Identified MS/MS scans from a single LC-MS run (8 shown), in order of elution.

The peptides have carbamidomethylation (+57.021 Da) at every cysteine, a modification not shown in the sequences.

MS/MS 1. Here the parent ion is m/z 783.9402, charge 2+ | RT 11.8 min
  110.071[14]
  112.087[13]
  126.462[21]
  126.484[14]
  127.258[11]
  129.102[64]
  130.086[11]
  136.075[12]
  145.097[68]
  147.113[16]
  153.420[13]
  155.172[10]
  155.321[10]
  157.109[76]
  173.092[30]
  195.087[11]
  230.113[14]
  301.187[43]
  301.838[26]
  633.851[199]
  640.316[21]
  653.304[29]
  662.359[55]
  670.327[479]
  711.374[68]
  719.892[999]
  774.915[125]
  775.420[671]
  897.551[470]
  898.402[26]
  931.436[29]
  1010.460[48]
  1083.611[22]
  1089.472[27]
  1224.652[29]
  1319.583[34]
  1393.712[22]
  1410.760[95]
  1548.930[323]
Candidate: RQQAADEVIVRGPK (90%)
Calculated mass: 1565.8638 Da; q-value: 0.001; Protein: K Homology domain-containing protein (SMACR_06322, A0A8S9A2Y0); Species: Sordaria macrospora
Labelled peaks: [(112.09, "Imm-R-NH3"), (129.10, "y(1)-H2O"), (130.09, "y(1)-NH3"), (147.11, "y(1)"), (301.19, "y(3)"), (633.85, "b(11)++"), (653.30, "b(6)-NH3"), (662.36, "b(12)++"), (670.33, "b(6)"), (775.42, "precursor-NH3++"), (897.55, "y(8)"), (1083.61, "y(10)"), (1410.76, "y(13)")]

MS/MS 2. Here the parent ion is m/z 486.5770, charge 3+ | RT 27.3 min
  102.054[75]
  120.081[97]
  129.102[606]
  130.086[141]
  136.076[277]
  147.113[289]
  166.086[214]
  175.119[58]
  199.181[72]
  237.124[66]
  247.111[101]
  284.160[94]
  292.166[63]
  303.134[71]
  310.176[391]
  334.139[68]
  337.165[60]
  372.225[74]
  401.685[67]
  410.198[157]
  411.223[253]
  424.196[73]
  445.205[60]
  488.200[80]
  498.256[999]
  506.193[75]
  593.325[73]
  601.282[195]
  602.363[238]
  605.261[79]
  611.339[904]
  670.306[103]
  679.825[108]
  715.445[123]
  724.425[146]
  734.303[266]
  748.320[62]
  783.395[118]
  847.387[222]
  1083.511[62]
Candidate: VM[Oxidation]KDDELLSTYK (99%)
Calculated mass: 1456.7119 Da; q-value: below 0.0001; Protein: Deubiquitination-protection protein dph1 (SMACR_00410, A0A8S8ZWH7); Species: Sordaria macrospora
Labelled peaks: [(102.05, "Imm-E"), (129.10, "y(1)-H2O"), (130.09, "y(1)-NH3"), (136.08, "Imm-Y"), (147.11, "y(1)"), (247.11, "b(2)"), (292.17, "y(2)-H2O"), (303.13, "b(5)++"), (310.18, "y(2)"), (411.22, "y(3)"), (424.20, "b(7)++"), (488.20, "internal-KDDE"), (498.26, "y(4)"), (506.19, "internal-M[Oxidation]KDD"), (593.33, "y(5)-H2O"), (605.26, "b(5)"), (611.34, "y(5)"), (670.31, "b(6)-CH4SO"), (679.83, "y(11)++"), (724.43, "y(6)"), (734.30, "b(6)"), (847.39, "b(7)"), (1083.51, "y(9)")]

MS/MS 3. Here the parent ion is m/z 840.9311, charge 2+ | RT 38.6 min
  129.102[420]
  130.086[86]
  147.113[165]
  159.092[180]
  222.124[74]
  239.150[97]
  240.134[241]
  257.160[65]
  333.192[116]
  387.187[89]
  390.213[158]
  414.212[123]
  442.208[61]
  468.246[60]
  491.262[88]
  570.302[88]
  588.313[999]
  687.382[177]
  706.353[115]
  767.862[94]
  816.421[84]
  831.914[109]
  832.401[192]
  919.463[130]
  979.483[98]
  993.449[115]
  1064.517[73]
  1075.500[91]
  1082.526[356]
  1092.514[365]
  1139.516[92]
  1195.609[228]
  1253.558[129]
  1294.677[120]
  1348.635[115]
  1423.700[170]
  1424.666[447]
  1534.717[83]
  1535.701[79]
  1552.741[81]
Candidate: EKEVIYNVSGQWTK (98%)
Calculated mass: 1679.8519 Da; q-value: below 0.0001; Protein: Oxysterol-binding protein (SMACR_04218, A0A8S8ZQZ7); Species: Sordaria macrospora
Labelled peaks: [(129.10, "y(1)-H2O"), (130.09, "y(1)-NH3"), (147.11, "y(1)"), (159.09, "Imm-W"), (240.13, "b(2)-H2O"), (387.19, "b(3)"), (468.25, "b(4)-H2O"), (706.35, "y(6)"), (919.46, "y(8)"), (1064.52, "y(9)-H2O"), (1082.53, "y(9)"), (1195.61, "y(10)"), (1294.68, "y(11)")]
Probable second peptide in the scan: KQGLNCYEVPTGWK/2 at m/z 840.41, with b(2) 257.16, y(2) 333.19, y(3) 390.21, y(4) 491.26, y(5) 588.31, y(6) 687.38, y(7) 816.42, y(8) 979.48, b(8) 993.45, b(9) 1092.51, y(9) 1139.52, y(10) 1253.56

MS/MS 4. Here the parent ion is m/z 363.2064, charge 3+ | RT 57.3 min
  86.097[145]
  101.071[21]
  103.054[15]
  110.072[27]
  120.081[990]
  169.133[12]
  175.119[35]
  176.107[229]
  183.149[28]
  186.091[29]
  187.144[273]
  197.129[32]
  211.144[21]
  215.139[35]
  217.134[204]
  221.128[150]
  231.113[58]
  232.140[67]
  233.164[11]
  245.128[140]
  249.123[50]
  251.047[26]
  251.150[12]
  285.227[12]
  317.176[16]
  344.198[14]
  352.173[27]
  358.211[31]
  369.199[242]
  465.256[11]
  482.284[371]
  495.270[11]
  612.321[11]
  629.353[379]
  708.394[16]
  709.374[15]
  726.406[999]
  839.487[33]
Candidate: FTLPFLHGR (99%)
Calculated mass: 1086.5974 Da; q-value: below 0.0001; Protein: diacylglycerol O-acyltransferase (SMACR_04324, A0A8S9A6D7); Species: Sordaria macrospora
Labelled peaks: [(86.10, "Imm-L/I"), (110.07, "Imm-H"), (120.08, "Imm-F"), (175.12, "y(1)"), (183.15, "internal-LP-CO"), (187.14, "internal-TL-CO"), (197.13, "internal-TL-H2O"), (211.14, "internal-LP"), (215.14, "internal-TL"), (217.13, "internal-PF-CO"), (221.13, "a(2)"), (231.11, "b(2)-H2O"), (232.14, "y(2)"), (245.13, "internal-PF"), (249.12, "b(2)"), (251.15, "internal-LH"), (344.20, "b(3)-H2O"), (352.17, "y(3)-NH3"), (358.21, "internal-LPF"), (369.20, "y(3)"), (465.26, "y(4)-NH3"), (482.28, "y(4)"), (495.27, "internal-PFLH"), (612.32, "y(5)-NH3"), (629.35, "y(5)"), (709.37, "y(6)-NH3"), (726.41, "y(6)"), (839.49, "y(7)")]

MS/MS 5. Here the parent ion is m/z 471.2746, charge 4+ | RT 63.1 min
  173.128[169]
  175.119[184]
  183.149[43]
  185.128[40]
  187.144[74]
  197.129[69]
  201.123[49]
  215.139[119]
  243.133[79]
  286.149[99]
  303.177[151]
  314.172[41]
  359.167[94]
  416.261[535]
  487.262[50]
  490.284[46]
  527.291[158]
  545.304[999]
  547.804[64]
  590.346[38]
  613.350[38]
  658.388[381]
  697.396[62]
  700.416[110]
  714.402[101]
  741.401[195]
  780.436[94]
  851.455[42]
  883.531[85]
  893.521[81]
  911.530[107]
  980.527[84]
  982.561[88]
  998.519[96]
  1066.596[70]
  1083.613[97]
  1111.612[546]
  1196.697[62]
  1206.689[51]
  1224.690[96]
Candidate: RSDKPLTIAEILELQR (99%)
Calculated mass: 1881.0684 Da; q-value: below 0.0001; Protein: Heme haloperoxidase family profile domain-containing protein (SMACR_05111, A0A8S8ZRH4); Species: Sordaria macrospora
Labelled peaks: [(175.12, "y(1)"), (185.13, "internal-IA"), (187.14, "internal-LT-CO"), (197.13, "internal-LT-H2O"), (215.14, "internal-LT"), (243.13, "internal-EI"), (286.15, "y(2)-NH3"), (303.18, "y(2)"), (314.17, "internal-IAE"), (359.17, "b(3)"), (416.26, "y(3)"), (487.26, "b(4)"), (527.29, "y(4)-H2O"), (545.30, "y(4)"), (658.39, "y(5)"), (697.40, "b(6)"), (780.44, "b(7)-H2O"), (883.53, "a(8)"), (893.52, "b(8)-H2O"), (911.53, "b(8)"), (982.56, "b(9)"), (1083.61, "a(10)"), (1111.61, "b(10)"), (1196.70, "a(11)"), (1206.69, "b(11)-H2O"), (1224.69, "b(11)")]

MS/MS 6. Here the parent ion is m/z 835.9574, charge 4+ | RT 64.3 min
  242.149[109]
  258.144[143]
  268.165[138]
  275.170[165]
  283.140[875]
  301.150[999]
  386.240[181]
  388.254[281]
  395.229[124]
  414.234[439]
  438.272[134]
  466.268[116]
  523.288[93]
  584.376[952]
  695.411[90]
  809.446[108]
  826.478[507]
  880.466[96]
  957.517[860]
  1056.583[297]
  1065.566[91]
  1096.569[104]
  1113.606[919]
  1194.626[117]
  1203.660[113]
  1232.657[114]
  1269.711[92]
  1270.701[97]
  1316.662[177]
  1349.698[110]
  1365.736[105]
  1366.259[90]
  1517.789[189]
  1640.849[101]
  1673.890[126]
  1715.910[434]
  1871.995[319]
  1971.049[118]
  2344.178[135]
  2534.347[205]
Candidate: ATQIPTPVAGPPSRPTLTGGTAGVGVMNQPVLQK (90%)
Calculated mass: 3339.7973 Da; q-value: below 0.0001; Protein: Transcription initiation factor TFIID subunit 12 domain-containing protein (SMACR_03663, A0A8S9A2R1); Species: Sordaria macrospora
Labelled peaks: [(242.15, "internal-QI"), (258.14, "y(2)-NH3"), (268.17, "internal-PVA"), (275.17, "y(2)"), (283.14, "b(3)-H2O"), (301.15, "b(3)"), (386.24, "a(4)"), (388.25, "y(3)"), (395.23, "internal-PTPV"), (414.23, "b(4)"), (438.27, "internal-QPVL"), (466.27, "internal-PTPVA"), (523.29, "internal-PTPVAG"), (584.38, "y(5)"), (695.41, "y(6)-NH3"), (809.45, "y(7)-NH3"), (826.48, "y(7)"), (957.52, "y(8)"), (1056.58, "y(9)"), (1113.61, "y(10)"), (1194.63, "y(24)-NH3++")]

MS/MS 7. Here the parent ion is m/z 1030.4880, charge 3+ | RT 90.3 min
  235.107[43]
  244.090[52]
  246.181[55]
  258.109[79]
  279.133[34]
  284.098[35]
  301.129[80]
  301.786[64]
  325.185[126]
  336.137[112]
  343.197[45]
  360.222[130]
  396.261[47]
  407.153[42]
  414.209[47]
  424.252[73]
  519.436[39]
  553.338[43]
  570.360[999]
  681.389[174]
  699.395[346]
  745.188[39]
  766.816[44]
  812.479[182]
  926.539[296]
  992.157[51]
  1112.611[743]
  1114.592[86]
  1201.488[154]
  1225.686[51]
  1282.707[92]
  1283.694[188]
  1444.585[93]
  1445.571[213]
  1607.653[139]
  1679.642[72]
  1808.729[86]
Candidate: MGFFSSDRCINEYAEGIWNIEPLNVK (90%)
Calculated mass: 3088.4423 Da; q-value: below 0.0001; Protein: Alpha-1,4 glucan phosphorylase (SMACR_09126, A0A8S8ZGG3); Species: Sordaria macrospora
Labelled peaks: [(235.11, "internal-FS"), (244.09, "internal-NE"), (246.18, "y(2)"), (258.11, "internal-AEG"), (301.13, "internal-WN"), (325.19, "internal-PLN"), (336.14, "b(3)"), (343.20, "y(3)-NH3"), (360.22, "y(3)"), (407.15, "internal-NEY"), (414.21, "internal-IWN"), (424.25, "internal-PLNV"), (553.34, "y(5)-NH3"), (570.36, "y(5)"), (681.39, "y(6)-H2O"), (699.40, "y(6)"), (812.48, "y(7)"), (926.54, "y(8)"), (1112.61, "y(9)"), (1201.49, "b(10)"), (1225.69, "y(10)"), (1282.71, "y(11)"), (1444.59, "b(12)"), (1607.65, "b(13)")]

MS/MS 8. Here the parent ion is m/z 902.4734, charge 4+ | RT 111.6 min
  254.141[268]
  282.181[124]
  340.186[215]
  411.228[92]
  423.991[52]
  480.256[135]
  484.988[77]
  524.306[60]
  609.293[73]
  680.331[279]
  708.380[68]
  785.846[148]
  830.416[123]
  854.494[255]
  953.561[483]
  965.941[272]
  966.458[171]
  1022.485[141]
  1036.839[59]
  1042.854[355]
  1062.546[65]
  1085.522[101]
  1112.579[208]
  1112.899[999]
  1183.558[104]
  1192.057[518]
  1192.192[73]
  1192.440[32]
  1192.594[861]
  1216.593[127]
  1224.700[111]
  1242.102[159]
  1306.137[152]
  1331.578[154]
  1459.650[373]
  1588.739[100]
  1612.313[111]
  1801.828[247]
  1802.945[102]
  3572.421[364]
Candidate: GTIPIAELTTKVPELLETIQQDMYNKAEASFR (90%)
Calculated mass: 3605.8651 Da; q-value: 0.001; Protein: Proline--tRNA ligase (SMACR_01158, A0A8S8ZFQ8); Species: Sordaria macrospora
Labelled peaks: [(282.18, "internal-PIA"), (340.19, "internal-PEL"), (480.26, "y(4)"), (524.31, "internal-PIAEL"), (609.29, "y(5)"), (680.33, "y(6)"), (785.85, "y(13)-NH3++"), (965.94, "y(16)++"), (1022.49, "y(17)++"), (1085.52, "y(9)"), (1112.58, "y(29)+++"), (1183.56, "y(20)-NH3++"), (1192.06, "y(20)++"), (1216.59, "y(10)"), (1224.70, "b(12)"), (1331.58, "y(11)"), (1459.65, "y(12)"), (1801.83, "y(15)")]

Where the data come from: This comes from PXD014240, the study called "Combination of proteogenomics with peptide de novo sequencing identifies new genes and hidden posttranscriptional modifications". Species sampled: Sordaria macrospora. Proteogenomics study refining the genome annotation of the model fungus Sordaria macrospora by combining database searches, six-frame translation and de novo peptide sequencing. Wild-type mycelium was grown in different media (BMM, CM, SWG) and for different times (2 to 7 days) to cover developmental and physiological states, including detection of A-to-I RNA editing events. Proteins were proteolysed with trypsin.